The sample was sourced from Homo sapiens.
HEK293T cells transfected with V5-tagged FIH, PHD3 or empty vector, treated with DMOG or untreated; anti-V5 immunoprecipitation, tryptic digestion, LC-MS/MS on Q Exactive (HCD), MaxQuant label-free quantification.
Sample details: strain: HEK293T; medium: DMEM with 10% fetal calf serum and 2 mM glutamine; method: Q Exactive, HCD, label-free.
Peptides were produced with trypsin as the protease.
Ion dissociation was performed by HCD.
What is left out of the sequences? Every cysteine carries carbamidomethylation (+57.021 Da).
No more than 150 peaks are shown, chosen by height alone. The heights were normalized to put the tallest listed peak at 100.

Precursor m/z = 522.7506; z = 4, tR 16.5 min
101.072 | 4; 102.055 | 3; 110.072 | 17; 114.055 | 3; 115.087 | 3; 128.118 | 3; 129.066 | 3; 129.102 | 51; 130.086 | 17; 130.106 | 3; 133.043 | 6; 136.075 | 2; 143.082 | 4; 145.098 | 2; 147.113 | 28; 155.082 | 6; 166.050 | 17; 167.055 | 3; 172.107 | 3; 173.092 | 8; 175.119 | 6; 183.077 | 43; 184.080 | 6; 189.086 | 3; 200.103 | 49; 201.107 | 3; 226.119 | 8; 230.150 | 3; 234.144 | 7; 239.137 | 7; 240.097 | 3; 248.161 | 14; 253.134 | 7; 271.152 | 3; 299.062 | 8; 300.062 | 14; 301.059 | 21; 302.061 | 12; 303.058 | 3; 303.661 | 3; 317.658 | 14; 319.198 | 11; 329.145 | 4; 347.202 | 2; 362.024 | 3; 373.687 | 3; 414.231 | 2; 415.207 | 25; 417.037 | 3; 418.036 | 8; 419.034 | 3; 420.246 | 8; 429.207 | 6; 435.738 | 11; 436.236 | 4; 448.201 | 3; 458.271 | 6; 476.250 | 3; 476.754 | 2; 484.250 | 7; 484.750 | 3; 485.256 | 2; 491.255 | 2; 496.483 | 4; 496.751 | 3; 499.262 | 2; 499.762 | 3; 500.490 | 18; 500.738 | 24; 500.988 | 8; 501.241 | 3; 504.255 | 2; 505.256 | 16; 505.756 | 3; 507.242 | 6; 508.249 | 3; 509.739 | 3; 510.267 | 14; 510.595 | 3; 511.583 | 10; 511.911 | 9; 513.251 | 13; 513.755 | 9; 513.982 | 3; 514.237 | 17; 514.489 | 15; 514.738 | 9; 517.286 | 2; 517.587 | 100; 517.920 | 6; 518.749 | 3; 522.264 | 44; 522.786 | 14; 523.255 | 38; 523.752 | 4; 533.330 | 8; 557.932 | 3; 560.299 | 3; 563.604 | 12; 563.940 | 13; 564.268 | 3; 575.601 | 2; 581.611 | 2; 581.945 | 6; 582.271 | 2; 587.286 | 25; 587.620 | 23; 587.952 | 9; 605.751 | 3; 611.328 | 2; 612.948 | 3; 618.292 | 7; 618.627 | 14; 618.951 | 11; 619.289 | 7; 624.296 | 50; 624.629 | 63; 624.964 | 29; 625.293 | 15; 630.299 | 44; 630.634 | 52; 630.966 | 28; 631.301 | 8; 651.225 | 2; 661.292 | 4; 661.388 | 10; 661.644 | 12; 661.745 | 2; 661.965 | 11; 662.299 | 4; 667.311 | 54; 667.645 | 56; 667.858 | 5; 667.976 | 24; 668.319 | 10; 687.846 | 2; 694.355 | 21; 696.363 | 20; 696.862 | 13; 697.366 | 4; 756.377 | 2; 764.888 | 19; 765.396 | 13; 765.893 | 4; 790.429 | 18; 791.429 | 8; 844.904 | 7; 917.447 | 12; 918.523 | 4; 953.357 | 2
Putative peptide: AQEACHGNTSNKEQLTATK (prob. 0.99)
Mods: only the fixed ones; Chemical formula: C83H138N28O33S; Protein's organism: Homo sapiens; Measured neutral mass: 2086.973 Da
Annotated peaks: 630.634: y17^3 13C, 129.102: y1-H2O, 200.103: b2, 630.299: y17^3, 183.077: b2-NH3, 147.113: y1, 630.966: y17^3 13C2, 587.286: y16^3, 587.620: y16^3 13C, 696.363: y13^2, 764.888: y14^2, 790.429: y7, 110.072: immonium H, 130.086: y1-NH3, 248.161: y2, 510.267: y14^3, 765.396: y14^2 13C, 563.940: y15^3 13C, 696.862: y13^2 13C, 563.604: y15^3, 319.198: y3, 661.388: y6, 587.952: y16^3 13C2, 420.246: y4, 631.301: y17^3 13C3, 533.330: y5, 791.429: y7 13C, 844.904: y15^2, 133.043: immonium C(cam), 184.080: b2-NH3 13C, 667.858: y12^2, 697.366: y13^2 13C2, 329.145: b3, 101.072: immonium Q, 765.893: y14^2 13C2, 918.523: y8, 130.106: y1-H2O 13C, 201.107: b2 13C, 102.055: immonium E, 560.299: y10^2, 172.107: a2, 230.150: y2-H2O, 687.846: y13-NH3^2, 756.377: y14-NH3^2